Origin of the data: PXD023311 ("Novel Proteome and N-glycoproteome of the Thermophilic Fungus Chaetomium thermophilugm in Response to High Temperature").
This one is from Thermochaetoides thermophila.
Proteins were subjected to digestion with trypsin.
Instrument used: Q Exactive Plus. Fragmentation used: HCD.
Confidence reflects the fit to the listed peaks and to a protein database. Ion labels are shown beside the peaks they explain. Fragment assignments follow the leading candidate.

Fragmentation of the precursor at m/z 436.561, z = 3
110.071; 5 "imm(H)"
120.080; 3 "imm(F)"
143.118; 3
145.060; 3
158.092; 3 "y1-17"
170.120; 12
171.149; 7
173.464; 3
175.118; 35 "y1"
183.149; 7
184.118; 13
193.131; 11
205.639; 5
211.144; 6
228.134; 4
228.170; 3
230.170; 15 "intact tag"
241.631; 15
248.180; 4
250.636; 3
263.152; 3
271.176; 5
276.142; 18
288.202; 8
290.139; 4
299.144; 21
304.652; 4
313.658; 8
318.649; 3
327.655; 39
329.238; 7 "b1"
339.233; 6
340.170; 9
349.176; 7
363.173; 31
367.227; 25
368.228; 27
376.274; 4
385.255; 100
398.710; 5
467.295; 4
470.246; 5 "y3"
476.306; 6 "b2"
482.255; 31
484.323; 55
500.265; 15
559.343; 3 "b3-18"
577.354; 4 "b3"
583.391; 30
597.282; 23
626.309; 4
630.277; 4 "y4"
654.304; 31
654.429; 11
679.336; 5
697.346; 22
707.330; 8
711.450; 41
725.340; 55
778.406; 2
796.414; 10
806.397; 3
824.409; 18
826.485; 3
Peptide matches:
  (tmt)-VFTTC(cam)TH(cam)R [about even]
Neutral mass: 1306.661 Da